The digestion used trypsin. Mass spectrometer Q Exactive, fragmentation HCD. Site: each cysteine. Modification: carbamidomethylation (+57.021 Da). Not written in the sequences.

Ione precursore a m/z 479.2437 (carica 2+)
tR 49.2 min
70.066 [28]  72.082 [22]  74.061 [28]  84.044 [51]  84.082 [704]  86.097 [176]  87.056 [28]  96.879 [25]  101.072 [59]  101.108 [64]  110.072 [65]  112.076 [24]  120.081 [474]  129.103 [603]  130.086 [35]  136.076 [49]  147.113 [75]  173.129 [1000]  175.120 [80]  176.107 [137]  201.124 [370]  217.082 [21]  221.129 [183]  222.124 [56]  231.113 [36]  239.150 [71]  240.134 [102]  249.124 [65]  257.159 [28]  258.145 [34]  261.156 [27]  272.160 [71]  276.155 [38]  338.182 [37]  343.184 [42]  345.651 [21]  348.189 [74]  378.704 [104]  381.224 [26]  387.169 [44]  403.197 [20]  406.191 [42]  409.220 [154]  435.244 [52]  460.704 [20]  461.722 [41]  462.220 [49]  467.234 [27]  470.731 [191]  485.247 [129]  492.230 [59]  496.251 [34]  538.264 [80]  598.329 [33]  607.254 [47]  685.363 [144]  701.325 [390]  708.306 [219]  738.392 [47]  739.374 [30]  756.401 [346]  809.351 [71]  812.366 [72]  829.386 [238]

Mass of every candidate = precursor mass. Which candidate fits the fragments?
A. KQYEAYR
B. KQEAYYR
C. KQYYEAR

The answer is A.

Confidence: almost certain
Annotated peaks: 84.04 [immonium E-H2O], 84.08 [immonium K-NH3], 101.07 [immonium Q], 101.11 [a1], 136.08 [immonium Y], 175.12 [y1], 239.15 [b2-H2O], 240.13 [b2-NH3], 257.16 [b2], 338.18 [y2], 403.20 [b3-NH3], 406.19 [y6-H2O++], 409.22 [y3], 470.73 [p-NH3++], 538.26 [y4], 701.33 [y5], 812.37 [y6-NH3], 829.39 [y6]
Probably co-isolated: SLASIHSNK, 2+, precursor 478.76. Ions: 147.11 [y1], 201.12 [b2], 261.16 [y2], 272.16 [b3], 348.19 [y3], 485.25 [y4], 598.33 [y5], 685.36 [y6], 756.40 [y7]